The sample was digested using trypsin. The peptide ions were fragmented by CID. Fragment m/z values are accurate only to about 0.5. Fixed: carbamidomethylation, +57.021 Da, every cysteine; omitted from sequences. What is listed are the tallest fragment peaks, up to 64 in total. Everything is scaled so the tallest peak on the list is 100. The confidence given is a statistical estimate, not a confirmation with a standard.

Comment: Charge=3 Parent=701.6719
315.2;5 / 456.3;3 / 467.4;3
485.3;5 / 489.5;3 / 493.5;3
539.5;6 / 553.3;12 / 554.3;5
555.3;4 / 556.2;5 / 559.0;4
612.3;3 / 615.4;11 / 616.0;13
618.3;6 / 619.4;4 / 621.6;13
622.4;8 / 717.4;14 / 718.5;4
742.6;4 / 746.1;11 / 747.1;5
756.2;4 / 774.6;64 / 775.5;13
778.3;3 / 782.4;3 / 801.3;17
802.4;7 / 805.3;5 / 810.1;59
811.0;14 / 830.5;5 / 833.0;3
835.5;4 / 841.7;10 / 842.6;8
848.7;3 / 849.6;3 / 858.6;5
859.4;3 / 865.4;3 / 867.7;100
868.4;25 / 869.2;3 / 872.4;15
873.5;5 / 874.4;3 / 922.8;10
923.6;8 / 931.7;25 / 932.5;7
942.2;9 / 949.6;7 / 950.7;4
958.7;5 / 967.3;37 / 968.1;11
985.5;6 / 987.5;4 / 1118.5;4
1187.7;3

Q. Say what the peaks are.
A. 456.3 is y4; 553.3 is y5; 801.3 is y7; 872.4 is y8; 985.5 is y9; 559.0 is y10^2; 615.4 is y11^2; 717.4 is y13^2; 746.1 is y14^2; 774.6 is y15^2; 810.1 is y16^2; 867.7 is y17^2; 931.7 is y18^2; 621.6 is y18^3; 967.3 is y19^2; 556.2 is b6; 987.5 is b11; 1118.5 is b12; 922.8 is y18-H2O^2 or y18-NH3^2; 554.3 is y5+i; 802.4 is y7+i; 873.5 is y8+i

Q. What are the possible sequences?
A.
  GIAQDAGGM(ox)GLMIAFTPHDGK, probability 0.98

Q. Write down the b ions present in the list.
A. b6, b11 and b12.

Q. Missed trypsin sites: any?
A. None present.